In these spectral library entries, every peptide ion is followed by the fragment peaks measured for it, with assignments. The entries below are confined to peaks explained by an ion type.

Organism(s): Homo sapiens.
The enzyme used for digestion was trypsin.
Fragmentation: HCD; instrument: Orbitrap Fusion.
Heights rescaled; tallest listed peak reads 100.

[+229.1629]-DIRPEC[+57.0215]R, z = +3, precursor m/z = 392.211
133.043 5 imm C(cam)
158.093 8 y1-NH3
175.118 20 y1
199.107 3 int. PE-CO
227.103 5 int. PE
230.169 11 intact tag
270.191 9 int. IR
281.125 12 y4^2
307.694 13 b3^2
318.122 9 y2-NH3
335.148 33 y2
345.196 94 b1
350.662 4 y5-NH3^2
359.177 4 y5^2
386.202 2 prec-H2O^3
387.135 3 int. PEC[+57.0215]
415.717 100 y6^2
420.739 6 b5^2
446.180 5 y3-H2O
458.280 11 b2
464.189 10 y3
496.287 9 int. IRPE
500.754 3 b6^2
543.236 2 y4-H2O
544.217 8 y4-NH3
561.243 62 y4
597.352 8 b3-NH3
700.318 7 y5-NH3
Probability correct: 0.99

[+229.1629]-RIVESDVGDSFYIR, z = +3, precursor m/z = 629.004
120.080 39 imm F
136.075 47 imm Y
158.092 9 y1-NH3
175.118 50 y1
193.639 12 b1^2
230.169 41 intact tag
271.177 11 y2-NH3
288.203 6 y2
364.238 16 b4^2
386.265 5 b1
407.747 6 b5^2
434.242 5 y3-NH3
451.268 10 y3
456.260 9 b6-H2O^2
465.265 100 b6^2
482.329 15 b2-NH3
514.799 6 b7^2
543.307 6 b8^2
581.398 17 b3-NH3
598.331 6 y4
600.824 36 b9^2
635.328 13 b10-H2O^2
644.342 16 b10^2
685.366 44 y5
708.868 6 b11-H2O^2
710.433 9 b4-NH3
717.867 8 b11^2
800.395 13 y6
857.409 43 y7
912.502 16 b6-NH3
929.518 18 b6
956.498 20 y8
1158.535 5 y10
1200.636 7 b9
Probability correct: 0.99

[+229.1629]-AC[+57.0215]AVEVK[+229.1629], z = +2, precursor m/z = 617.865
230.170 100 intact tag
232.076 5 int. C[+57.0215]A
273.211 23 a1
301.206 24 b1
331.145 7 int. C[+57.0215]AV
376.275 44 y1
433.242 12 a2
460.184 4 int. C[+57.0215]AVE
461.238 27 b2
475.343 34 y2
504.279 16 a3
532.273 43 b3
603.351 9 a4
604.382 28 y3
631.342 32 b4
703.449 18 y4
732.393 9 a5
760.385 65 b5
774.494 15 y5
859.457 19 b6
934.527 19 y6
Probability correct: 0.99

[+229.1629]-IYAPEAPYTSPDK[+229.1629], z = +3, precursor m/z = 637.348
136.075 26 imm Y
141.102 4 int. AP-CO
157.097 4 int. SP-CO
161.092 4 int. TS-CO
169.097 6 int. AP
171.076 11 int. TS-H2O
185.092 5 int. SP
189.087 3 int. TS
199.108 3 int. PE-CO
213.087 6 int. PD
227.102 16 int. PE
230.170 67 intact tag
233.128 47 int. PY-CO
261.122 20 int. PY
265.117 5 int. YT
294.680 38 y3^2
298.139 7 int. APE
315.258 13 a1
343.254 35 b1
344.160 24 int. PYT-H2O
362.170 10 int. PYT
376.275 84 y1
478.320 6 a2
491.302 33 y2
506.316 41 b2
549.358 10 a3
577.353 100 b3
588.354 97 y3
657.373 4 y4-H2O
674.409 5 b4
675.386 41 y4
775.454 19 a5
776.438 39 y5
803.448 81 b5
846.487 17 a6
874.485 66 b6
921.479 4 y6-H2O
939.490 9 y6
Probability correct: 0.99